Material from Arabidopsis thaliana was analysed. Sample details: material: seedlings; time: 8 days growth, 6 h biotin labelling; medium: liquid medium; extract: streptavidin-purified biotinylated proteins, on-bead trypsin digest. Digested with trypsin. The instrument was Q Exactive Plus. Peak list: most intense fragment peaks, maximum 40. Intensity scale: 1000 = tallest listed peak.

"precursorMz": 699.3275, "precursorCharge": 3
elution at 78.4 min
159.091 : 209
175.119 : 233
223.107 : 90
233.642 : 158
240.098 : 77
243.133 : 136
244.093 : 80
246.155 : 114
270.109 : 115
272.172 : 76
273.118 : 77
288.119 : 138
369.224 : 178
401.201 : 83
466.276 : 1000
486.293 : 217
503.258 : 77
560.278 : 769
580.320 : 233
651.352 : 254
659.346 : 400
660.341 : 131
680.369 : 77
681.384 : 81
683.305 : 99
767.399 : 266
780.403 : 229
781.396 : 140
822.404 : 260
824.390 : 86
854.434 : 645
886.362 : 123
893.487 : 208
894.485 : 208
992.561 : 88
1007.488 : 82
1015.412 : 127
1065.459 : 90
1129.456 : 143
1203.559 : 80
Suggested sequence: M[Oxidation]LHQSSDAENISSYTLQR
Confidence in the match: strong
Mods: oxidation on M1
Precursor mass error: -1.6 ppm
Intensity explained: 22%
Backbone bonds with an ion: 7 of 17
Measured neutral mass: 2094.961 Da
Order not fixed by the main ion series: M1-A8, Y14-Q17
Peak identities: 175.119 = y1 | 680.369 = y5 | 767.399 = y6 | 854.434 = y7 | 886.362 = b8 | 1015.412 = b9 | 1065.459 = b10-CH4SO | 1129.456 = b10
Further peaks fit a co-eluting peptide: ESAIQQGGASSSVLEANPPPR, 3+, precursor 699.02. Ions: 272.172 = y2 | 288.119 = b3 | 369.224 = y3 | 401.201 = b4 | 466.276 = y4 | 580.320 = y5 | 651.352 = y6 | 893.487 = y8